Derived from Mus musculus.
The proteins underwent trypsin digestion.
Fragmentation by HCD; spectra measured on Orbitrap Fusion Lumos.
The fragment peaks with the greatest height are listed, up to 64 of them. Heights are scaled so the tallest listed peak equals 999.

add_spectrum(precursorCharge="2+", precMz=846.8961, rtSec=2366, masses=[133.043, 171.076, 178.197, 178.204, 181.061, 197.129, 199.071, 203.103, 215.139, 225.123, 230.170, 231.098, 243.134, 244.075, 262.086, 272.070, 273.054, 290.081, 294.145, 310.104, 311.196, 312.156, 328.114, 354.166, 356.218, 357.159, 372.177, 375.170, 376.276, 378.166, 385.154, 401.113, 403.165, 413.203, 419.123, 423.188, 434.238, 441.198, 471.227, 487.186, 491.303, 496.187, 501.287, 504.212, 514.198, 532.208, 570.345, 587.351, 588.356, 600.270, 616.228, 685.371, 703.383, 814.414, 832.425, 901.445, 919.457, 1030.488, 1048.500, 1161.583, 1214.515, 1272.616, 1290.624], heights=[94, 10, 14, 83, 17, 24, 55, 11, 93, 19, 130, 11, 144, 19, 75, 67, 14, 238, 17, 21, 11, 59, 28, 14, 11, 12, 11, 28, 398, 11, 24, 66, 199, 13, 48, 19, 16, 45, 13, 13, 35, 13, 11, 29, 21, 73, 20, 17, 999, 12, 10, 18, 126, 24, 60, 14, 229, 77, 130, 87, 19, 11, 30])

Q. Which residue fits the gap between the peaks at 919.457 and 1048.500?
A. The gap comes to 129.043. The residue that fits is glutamate (E), residue mass 129.043.

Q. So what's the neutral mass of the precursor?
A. The m/z less the proton mass (1.00728), all multiplied by 2, is 1691.778 Da.

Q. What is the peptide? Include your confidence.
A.
1) LEC[Carbamidomethyl]ELESEDPDK[TMT6plex]	very high

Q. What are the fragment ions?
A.
* 588.356 = y3
* 376.276 = y1
* 290.081 = int EC[Carbamidomethyl]
* 919.457 = y6
* 403.165 = b3
* 243.134 = b2
* 1048.500 = y7
* 230.170 = intact tag
* 703.383 = y4
* 133.043 = C(cam) immonium
* 215.139 = a2
* 1161.583 = y8
* 1030.488 = y7-18
* 262.086 = int EC[Carbamidomethyl]-28
* 532.208 = b4
* 272.070 = int EC[Carbamidomethyl]-18
* 401.113 = int EC[Carbamidomethyl]E-18
* 832.425 = y5
* 419.123 = int EC[Carbamidomethyl]E
* 491.303 = y2
* 1290.624 = y9
* 504.212 = a4
* 375.170 = a3
* 328.114 = int DPD
* 385.154 = b3-18
* 814.414 = y5-18
* 514.198 = b4-18
* 570.345 = y3-18
* 225.123 = b2-18
* 685.371 = y4-18
* 901.445 = y6-18
* 354.166 = int ELE-18
* 372.177 = int ELE
* 1272.616 = y9-18

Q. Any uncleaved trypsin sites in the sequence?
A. Zero missed sites.